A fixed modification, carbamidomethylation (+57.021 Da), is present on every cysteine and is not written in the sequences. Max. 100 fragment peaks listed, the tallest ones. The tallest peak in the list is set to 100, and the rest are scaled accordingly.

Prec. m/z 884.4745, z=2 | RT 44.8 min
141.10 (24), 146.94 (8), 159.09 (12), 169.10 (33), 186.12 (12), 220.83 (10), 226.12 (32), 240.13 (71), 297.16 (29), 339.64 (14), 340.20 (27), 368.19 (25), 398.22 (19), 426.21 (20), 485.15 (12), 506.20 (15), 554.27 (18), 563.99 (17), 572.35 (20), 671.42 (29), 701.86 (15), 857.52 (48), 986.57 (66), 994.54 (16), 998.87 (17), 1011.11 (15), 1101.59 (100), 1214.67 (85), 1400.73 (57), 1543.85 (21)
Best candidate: GAPAAWIDESVVATRPK
Est. probability: 99%
Elemental formula: C79H126N22O24
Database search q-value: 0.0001
Measured neutral mass: 1766.934 Da
Peak identities:
  141.10 AP-28 internal
  159.09 immonium W
  169.10 AP internal
  226.12 b3
  240.13 APA internal
  297.16 b4
  340.20 a5
  368.19 b5
  426.21 PAAW internal
  554.27 b6
  572.35 y5
  671.42 y6
  857.52 y8
  986.57 y9
  1101.59 y10
  1214.67 y11
  1400.73 y12

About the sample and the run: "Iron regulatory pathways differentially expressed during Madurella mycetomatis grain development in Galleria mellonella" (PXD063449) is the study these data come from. Sample: Madurella mycetomatis. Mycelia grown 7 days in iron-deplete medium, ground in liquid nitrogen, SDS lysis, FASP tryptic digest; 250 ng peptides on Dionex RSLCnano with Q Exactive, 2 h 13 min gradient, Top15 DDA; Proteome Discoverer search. The sample: strain: MM55; material: mycelia; treatment: iron limitation; time: 7 days; medium: iron-deplete yeast nitrogen base with glucose and glutamine, pH 6.5; extract: SDS lysate, FASP tryptic digest. Protein digestion was performed with trypsin. Instrument = Q Exactive; fragmentation = HCD.